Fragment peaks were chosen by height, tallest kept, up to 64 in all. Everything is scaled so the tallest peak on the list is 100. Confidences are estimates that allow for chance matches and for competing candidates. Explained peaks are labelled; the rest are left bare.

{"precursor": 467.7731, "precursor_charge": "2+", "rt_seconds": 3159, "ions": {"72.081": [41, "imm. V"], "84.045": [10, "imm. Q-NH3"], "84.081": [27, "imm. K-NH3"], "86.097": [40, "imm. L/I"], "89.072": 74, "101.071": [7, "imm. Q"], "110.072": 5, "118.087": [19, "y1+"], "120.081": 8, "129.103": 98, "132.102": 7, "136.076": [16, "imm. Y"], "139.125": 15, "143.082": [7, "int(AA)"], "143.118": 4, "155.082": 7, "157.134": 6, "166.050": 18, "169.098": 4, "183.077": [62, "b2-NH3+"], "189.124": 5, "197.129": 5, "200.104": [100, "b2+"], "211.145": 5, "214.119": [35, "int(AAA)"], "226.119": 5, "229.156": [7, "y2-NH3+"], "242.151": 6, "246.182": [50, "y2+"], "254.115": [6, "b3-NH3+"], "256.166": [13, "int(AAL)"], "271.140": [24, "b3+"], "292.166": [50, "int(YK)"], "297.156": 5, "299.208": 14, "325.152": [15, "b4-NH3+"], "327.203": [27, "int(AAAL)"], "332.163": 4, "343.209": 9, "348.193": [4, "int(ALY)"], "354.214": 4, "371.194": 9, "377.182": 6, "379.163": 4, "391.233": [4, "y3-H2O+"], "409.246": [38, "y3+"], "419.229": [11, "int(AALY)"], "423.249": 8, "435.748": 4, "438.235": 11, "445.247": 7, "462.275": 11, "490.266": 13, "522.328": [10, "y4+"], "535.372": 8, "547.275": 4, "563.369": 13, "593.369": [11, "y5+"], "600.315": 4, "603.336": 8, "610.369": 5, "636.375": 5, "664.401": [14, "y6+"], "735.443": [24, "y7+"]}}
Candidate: AQAAALYKV, confident, 99%
Modified residues: none | Precursor error: +3.5 ppm | Intensity explained: 61% | Protein: Macrophage-capping protein (CAPG, P40121) | Organism: Homo sapiens | Residues whose order the peaks leave open: A1-Q2

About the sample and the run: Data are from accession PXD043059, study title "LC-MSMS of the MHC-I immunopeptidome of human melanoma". In terms of species, the sample is from Homo sapiens. Experimental condition: extract: MHC class I immunoprecipitated peptides. No enzymatic digestion preceded the measurement of these peptides. The mass spectrometer used for acquisition was orbitrap.